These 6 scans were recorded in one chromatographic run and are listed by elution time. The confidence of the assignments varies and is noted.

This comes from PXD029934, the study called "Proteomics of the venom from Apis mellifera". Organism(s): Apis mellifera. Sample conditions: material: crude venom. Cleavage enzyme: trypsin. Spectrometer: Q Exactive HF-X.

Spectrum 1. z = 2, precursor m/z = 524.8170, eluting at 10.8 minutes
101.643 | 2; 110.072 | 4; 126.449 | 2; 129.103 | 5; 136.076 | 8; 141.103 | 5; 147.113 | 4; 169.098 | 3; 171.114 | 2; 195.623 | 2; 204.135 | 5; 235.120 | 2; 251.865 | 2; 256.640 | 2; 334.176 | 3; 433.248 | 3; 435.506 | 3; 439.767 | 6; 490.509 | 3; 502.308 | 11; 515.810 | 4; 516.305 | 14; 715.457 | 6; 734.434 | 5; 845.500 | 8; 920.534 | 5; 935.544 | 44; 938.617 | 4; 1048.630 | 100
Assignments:
- prec, 1048.630
- y7, 935.544
- prec-17(2+), 516.305
- imm(Y), 136.076
- y6(2+), 439.767
- y5, 715.457
- y1-18, 129.103
- y1, 147.113
- prec-18(2+), 515.810
- b3, 334.176
- b2, 171.114
Peptide candidates:
1. LGYLRNK(cam)K (more likely than not, 65%)
2. LGYLRNKK(cam) (less likely, 5%)
3. another sequence or form (less likely, 30%)
The peaks do not settle the modification site.

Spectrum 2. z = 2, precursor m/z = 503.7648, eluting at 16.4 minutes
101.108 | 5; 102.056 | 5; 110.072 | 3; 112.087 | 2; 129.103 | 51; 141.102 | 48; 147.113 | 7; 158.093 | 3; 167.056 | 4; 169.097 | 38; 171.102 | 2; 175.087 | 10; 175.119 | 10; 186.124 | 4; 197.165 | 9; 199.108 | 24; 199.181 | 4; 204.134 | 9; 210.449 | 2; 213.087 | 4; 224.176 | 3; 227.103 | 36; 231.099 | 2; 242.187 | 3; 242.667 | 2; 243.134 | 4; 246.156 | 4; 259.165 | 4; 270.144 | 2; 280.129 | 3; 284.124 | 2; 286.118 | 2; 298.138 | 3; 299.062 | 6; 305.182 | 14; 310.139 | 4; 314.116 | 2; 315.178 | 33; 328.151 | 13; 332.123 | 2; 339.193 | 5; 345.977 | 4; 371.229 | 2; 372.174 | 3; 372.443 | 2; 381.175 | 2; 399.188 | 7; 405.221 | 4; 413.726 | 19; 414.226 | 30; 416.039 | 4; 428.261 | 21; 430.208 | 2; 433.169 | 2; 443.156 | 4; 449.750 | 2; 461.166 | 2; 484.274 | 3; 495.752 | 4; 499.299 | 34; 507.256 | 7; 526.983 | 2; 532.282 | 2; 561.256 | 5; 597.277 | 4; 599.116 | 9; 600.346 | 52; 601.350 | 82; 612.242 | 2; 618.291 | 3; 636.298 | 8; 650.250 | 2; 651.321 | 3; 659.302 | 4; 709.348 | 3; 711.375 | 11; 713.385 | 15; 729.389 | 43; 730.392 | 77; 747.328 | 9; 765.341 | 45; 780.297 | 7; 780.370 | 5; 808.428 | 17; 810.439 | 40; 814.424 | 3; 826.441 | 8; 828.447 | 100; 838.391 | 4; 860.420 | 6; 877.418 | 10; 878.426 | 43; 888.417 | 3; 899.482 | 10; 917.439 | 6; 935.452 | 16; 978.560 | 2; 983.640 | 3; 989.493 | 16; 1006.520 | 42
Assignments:
- y1-18, 129.103
- y6, 765.341
- y7, 878.426
- prec, 1006.520
- y3, 305.182
- y2, 204.134
- y6-18, 747.328
- y5, 636.298
- y4, 507.256
- y1, 147.113
- b7, 860.420
- a1, 101.108
- imm(E), 102.056
- y5-17(2+), 310.139
- y2-18, 186.124
- y5-18, 618.291
- b2-18, 224.176
- b2, 242.187
- b3, 371.229
Peptide candidates:
1. KLEEW(ox)TGK (about even, 40%)
2. another sequence or form (about even, 60%)

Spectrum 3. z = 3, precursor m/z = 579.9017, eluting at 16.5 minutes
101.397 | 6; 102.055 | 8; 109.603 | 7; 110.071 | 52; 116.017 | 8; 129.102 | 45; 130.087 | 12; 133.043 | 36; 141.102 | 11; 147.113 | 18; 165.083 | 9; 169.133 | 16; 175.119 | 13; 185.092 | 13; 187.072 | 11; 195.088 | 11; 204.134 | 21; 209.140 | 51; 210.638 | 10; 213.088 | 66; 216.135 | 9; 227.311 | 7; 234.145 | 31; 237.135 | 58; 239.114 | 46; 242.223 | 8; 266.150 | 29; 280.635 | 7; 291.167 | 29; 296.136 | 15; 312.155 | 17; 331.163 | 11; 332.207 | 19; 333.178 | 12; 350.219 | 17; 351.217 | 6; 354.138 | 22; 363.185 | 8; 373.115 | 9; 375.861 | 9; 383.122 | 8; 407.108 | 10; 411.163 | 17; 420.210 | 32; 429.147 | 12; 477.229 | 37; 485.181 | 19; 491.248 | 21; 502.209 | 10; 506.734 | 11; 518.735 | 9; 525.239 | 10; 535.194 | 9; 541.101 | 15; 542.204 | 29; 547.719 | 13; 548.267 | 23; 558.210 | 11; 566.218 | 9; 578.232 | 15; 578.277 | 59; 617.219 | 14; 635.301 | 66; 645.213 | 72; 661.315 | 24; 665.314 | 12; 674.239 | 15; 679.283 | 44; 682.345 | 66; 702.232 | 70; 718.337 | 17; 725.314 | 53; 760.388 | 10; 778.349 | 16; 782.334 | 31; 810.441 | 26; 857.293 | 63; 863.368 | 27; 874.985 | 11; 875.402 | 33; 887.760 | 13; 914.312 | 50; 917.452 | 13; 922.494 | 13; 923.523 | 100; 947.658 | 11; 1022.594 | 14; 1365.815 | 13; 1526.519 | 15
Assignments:
- b5, 645.213
- y6, 635.301
- b7, 857.293
- imm(H), 110.071
- b2, 239.114
- y1-18, 129.102
- y4, 477.229
- imm(C(cam)), 133.043
- y3, 420.210
- y7, 782.334
- y2, 234.145
- y5, 548.267
- b3, 354.138
- b4, 485.181
- y1, 147.113
- y7-64, 718.337
- int(PDV), 312.155
- a5, 617.219
- y1-17, 130.087
- b7(2+), 429.147
- int(DMC(cam)), 407.108
- int(C(cam)PD), 373.115
- y2-18, 216.135
Peptide candidates:
1. THDMC(cam)PDVM(ox)SAGE(cam)SK (less likely, 25%)
2. THD(cam)MC(cam)PDVM(ox)SAGESK (less likely, 25%)
3. TH(cam)DMC(cam)PDVM(ox)SAGESK (less likely, 20%)
4. another sequence or form (less likely, 30%)
The peaks do not settle the modification site.

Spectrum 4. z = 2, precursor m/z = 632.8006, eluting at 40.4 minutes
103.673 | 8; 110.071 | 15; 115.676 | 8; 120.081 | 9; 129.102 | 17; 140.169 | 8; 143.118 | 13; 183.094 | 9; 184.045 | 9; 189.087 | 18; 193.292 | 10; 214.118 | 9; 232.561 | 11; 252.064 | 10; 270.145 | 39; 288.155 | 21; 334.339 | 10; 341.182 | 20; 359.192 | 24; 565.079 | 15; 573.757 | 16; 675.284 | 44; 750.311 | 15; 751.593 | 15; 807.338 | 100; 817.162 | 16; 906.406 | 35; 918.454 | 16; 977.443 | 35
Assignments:
- y8, 807.338
- y6-18, 675.284
- b3-18, 270.145
- y9, 906.406
- y10, 977.443
- b4, 359.192
- b3, 288.155
- b4-18, 341.182
- b2, 189.087
- y12-17(2+), 573.757
- y7, 750.311
- int(VGG), 214.118
Peptide candidates:
1. TSVAVGGW(diox)GEGGR (less likely, 35%)
2. another sequence or form (more likely than not, 65%)

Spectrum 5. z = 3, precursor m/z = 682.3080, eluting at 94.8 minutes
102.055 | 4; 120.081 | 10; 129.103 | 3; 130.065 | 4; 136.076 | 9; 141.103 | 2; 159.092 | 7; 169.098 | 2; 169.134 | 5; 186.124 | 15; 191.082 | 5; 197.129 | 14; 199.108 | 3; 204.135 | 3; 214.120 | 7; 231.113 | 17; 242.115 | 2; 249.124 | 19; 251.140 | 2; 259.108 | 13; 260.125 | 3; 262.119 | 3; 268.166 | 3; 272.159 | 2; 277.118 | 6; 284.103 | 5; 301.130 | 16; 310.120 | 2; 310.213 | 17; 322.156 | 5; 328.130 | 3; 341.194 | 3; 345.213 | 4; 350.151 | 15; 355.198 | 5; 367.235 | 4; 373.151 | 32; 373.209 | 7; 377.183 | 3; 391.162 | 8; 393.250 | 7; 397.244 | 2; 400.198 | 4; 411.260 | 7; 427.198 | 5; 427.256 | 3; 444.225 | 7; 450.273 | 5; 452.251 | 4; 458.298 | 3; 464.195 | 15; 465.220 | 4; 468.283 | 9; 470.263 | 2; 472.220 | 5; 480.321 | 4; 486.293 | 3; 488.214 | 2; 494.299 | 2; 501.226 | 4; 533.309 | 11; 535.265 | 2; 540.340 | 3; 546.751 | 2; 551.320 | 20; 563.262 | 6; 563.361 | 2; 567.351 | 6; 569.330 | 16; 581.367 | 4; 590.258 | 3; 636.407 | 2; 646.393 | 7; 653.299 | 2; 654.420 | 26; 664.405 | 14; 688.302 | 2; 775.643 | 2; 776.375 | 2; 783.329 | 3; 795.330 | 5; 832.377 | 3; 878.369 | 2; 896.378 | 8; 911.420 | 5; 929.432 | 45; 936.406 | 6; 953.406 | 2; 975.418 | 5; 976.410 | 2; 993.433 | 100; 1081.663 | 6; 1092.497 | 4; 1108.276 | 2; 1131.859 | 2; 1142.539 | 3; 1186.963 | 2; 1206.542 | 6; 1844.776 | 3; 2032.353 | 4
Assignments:
- y7, 993.433
- y7-64, 929.432
- b3-18, 373.151
- a2, 249.124
- int(YWN), 464.195
- b2-18, 259.108
- imm(F), 120.081
- imm(Y), 136.076
- y6, 896.378
- b3, 391.162
- imm(W), 159.092
- y9, 1206.542
- b2, 277.118
- int(NVYW), 563.262
- y5, 795.330
- b4-18, 472.220
- y7-18, 975.418
- y8, 1092.497
- int(WNV), 400.198
- a1, 102.055
- y3, 501.226
- y6-64, 832.377
- y1-18, 129.103
- int(NVY), 377.183
- y2, 341.194
- y9-64, 1142.539
- b7, 953.406
- y6-18, 878.369
- y7-17, 976.410
- y10-17(2+), 688.302
- y8(2+), 546.751
- y7-18(2+), 488.214
- b5, 653.299
Peptide candidates:
1. EFNVYWNVPTFM(ox)C(cam)H(cam)K (about even, 40%)
2. EFNVYWNVPTFM(ox)C(cam)HK(cam) (less likely, 35%)
3. another sequence or form (less likely, 25%)
The peaks do not settle the modification site.

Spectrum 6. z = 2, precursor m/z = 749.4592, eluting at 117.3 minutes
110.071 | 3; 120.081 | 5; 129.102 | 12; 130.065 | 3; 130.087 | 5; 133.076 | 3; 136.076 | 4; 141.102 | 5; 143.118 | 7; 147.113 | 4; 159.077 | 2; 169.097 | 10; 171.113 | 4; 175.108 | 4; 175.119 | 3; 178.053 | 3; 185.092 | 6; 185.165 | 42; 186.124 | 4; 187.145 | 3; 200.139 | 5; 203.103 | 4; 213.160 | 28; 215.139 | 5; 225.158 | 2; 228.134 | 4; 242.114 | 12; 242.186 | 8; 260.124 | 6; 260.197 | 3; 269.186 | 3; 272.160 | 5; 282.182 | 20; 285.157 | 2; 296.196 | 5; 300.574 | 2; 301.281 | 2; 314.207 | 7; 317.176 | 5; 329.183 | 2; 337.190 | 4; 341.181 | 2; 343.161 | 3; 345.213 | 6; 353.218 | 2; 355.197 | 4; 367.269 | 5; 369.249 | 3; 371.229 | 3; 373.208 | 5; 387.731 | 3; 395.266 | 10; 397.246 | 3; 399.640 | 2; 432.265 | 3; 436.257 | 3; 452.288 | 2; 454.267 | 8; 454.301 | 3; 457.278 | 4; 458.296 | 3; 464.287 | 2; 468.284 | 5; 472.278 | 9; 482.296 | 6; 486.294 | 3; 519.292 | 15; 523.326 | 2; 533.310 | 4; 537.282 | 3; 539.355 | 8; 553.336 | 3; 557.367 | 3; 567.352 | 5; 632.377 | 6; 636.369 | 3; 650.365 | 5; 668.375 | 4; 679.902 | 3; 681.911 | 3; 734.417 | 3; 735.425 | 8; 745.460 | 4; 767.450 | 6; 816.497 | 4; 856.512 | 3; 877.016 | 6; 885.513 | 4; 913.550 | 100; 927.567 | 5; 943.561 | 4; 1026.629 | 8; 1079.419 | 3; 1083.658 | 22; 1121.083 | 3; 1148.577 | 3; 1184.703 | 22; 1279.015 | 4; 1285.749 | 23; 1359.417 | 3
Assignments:
- y8, 913.550
- a2, 185.165
- b2, 213.160
- y12, 1285.749
- y11, 1184.703
- y10, 1083.658
- int(LPA), 282.182
- y1-18, 129.102
- int(TTG-18), 242.114
- int(PA), 169.097
- int(LPAL), 395.266
- b5, 472.278
- b5-18, 454.267
- y9, 1026.629
- y2-18, 242.186
- b3, 314.207
- int(GL-28), 143.118
- int(TTG), 260.124
- int(TT-18), 185.092
- y5, 632.377
- b6-18, 567.352
- b3-18, 296.196
- int(PA-28), 141.102
- int(LTTG), 373.208
- int(PALVS), 468.284
- int(TGL), 272.160
- int(LT), 215.139
- y1-17, 130.087
- int(TT), 203.103
- int(TT-28), 175.108
- y6, 745.460
- y8(2+), 457.278
- y7, 816.497
- y4, 533.310
- int(GL), 171.113
- y1, 147.113
- y2, 260.197
- int(ALVS), 371.229
- b4-18, 397.246
- int(LT-28), 187.145
- int(TG), 159.077
Peptide candidates:
1. VLTTGLPALVSWIK (more likely than not, 75%)
2. another sequence or form (less likely, 25%)